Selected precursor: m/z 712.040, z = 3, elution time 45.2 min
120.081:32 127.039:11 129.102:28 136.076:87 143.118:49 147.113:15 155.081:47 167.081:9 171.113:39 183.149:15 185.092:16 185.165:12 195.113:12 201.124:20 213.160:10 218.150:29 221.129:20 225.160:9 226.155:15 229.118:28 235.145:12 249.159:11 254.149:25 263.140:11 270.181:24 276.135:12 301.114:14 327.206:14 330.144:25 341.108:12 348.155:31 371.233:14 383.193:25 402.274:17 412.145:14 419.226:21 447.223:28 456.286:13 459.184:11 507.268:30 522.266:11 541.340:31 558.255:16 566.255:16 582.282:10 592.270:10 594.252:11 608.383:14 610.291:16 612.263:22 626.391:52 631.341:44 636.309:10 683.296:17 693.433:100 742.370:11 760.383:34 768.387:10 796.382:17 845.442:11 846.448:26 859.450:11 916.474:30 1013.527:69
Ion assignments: 147.113 y1, 218.150 y2, 402.274 y4, 631.341 y7, 760.383 y8, 859.450 y9, 916.474 y10, 1013.527 y11, 507.268 y11(2+), 171.113 b2, 270.181 b3, 845.442 b8, 129.102 y1-H2O, 201.124 y2-NH3, 742.370 y8-H2O, 143.118 a2, 254.149 internal PGV, 301.114 internal GGDA, 330.144 internal PSY-H2O, 348.155 internal PSY, 383.193 internal PGVE, 447.223 internal PSYV, 610.291 internal PSYVY, 136.076 imm(Y)
Top hit: GIVEPSYVYLPGVEGGDAIAK (confidence 99%)
Calculated mass: 2133.0994 Da
Explained intensity: 49%
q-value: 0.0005
Order not fixed by the main ion series: G1-I2, E4-V8, Y9-L10, G15-D17, A18-I19

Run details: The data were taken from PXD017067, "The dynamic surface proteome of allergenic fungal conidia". Sample details: organism: Alternaria alternata; material: resting conidia. The protease here was trypsin. Analysis was carried out on Q Exactive.